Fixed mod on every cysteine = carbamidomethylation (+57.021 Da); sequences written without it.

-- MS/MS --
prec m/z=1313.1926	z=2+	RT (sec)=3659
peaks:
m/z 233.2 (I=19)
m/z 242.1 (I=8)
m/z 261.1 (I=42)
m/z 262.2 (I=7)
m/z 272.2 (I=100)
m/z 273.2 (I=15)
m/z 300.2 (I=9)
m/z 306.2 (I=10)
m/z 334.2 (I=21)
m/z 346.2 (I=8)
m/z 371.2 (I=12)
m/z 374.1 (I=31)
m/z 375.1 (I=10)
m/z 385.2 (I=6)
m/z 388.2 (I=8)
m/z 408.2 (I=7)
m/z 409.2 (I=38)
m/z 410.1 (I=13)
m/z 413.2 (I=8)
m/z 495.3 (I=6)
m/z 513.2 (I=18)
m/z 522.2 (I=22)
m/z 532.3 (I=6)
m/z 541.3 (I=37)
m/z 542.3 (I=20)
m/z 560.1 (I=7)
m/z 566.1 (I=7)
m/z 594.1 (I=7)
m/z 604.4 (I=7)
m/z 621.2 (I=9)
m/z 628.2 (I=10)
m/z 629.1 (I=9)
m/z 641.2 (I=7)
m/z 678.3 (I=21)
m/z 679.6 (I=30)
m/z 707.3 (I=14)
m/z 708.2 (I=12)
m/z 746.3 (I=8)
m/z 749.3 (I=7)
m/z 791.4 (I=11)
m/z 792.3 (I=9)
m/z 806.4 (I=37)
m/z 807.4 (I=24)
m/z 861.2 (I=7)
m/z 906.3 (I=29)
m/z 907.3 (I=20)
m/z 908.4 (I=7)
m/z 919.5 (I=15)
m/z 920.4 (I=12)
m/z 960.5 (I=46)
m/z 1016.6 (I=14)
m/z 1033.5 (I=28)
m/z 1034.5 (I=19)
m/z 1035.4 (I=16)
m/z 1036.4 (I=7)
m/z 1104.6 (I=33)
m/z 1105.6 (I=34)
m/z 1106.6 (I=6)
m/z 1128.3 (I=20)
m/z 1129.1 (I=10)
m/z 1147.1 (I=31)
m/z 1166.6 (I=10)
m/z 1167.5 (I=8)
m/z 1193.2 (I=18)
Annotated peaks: 272.2: y2 +PR; 409.2: y3 +H; 522.2: y4 +L; 621.2: y5 +V; 678.3: y6 +G; 749.3: y7 +A; 806.4: y8 +G; 919.5: y9 +L; 1033.5: y10 +N; 1104.6: y11 +A; 1128.3: y21++; 242.1: b2 +KL; 371.2: b3 +E; 541.3: b5 +GI; 628.2: b6 +S; 791.4: b7 +Y; 906.3: b8 +D; 1035.4: b9 +E; 1166.6: b10 +M; 604.4: y5-NH3; 1016.6: y10-NH3; 513.2: a5; 807.4: y8 isotope; 907.3: b8 isotope; 1034.5: y10 isotope; 1036.4: b9 isotope; 1167.5: b10 isotope
Interpretation: KLEGISYDEMLELANLGAGVLHPR 99%
Modified residues: none
Mass error: +2.8 ppm
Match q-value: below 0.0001
Observed mass: 2624.371 Da
Order not fixed by the main ion series: K1-L2, G4-I5, L11-L13, P23-R24

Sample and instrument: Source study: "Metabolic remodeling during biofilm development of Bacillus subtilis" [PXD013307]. The sample was taken from Bacillus subtilis subsp. subtilis NCIB 3610 = ATCC 6051 = DSM 10. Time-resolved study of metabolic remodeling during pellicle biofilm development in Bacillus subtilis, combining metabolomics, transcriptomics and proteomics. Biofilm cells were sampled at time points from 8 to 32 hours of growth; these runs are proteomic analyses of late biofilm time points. Sample details: strain: NCIB 3610; material: pellicle biofilm cells; time: 28 h. The proteins were cleaved with trypsin. Ions fragmented via HCD. Expect fragment mass errors of up to 0.5 m/z.